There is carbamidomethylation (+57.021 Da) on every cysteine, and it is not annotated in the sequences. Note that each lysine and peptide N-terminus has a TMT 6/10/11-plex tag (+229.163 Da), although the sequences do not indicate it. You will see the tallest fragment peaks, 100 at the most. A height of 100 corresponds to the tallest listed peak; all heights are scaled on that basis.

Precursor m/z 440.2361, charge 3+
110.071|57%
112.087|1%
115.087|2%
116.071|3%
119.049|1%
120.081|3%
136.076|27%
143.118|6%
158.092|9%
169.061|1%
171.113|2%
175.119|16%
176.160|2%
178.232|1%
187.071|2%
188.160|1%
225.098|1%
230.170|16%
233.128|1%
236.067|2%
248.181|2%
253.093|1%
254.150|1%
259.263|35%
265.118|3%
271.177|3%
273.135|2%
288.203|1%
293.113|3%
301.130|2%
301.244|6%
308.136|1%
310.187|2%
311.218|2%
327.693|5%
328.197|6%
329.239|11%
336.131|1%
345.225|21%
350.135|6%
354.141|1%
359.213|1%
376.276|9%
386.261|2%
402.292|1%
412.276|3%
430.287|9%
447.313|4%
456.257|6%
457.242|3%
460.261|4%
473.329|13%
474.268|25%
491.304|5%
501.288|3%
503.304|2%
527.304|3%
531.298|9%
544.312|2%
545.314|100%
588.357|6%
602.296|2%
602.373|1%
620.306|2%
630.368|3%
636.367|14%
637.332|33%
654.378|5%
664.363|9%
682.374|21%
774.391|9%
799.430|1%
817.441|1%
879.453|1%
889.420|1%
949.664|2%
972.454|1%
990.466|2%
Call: VTDHYEGLR (very high, 99%)
Formula: C55[13C]4H92N15[15N]O18
Explained intensity: 75%
Backbone bonds with an ion: 8 of 8
Taxon: Bacillus subtilis
Residues whose order the peaks leave open: none
Peak annotations:
545.314: b3
110.071: immonium H
637.332: y5
136.076: immonium Y
474.268: y4
345.225: y3
682.374: b4
175.119: y1
230.170: tag ion
329.239: b1
664.363: b4-H2O
430.287: b2
158.092: y1-NH3
774.391: y6
350.135: int. YEG
301.244: a1
456.257: y4-H2O
328.197: y3-NH3
143.118: int. GL-CO
654.378: a4
293.113: int. YE
527.304: b3-H2O
271.177: y2-NH3
265.118: int. YE-CO
412.276: b2-H2O
457.242: y4-NH3
171.113: int. GL
273.135: int. HY-CO
990.466: y8
620.306: y5-NH3
187.071: int. EG
301.130: int. HY
112.087: immonium R-NH3
402.292: a2
253.093: int. DH
354.141: int. TDH
889.420: y7
288.203: y2
169.061: int. EG-H2O
225.098: int. DH-CO
336.131: int. TDH-H2O
972.454: y8-H2O

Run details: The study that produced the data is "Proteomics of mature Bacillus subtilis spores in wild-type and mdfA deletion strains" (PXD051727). The sample under study is from Bacillus subtilis PY79. Sample conditions: strain: PY79; material: mature spores; extract: high pH reversed-phase peptide fraction; fraction: 2. Digestion enzyme: trypsin. The instrument used was Orbitrap Fusion.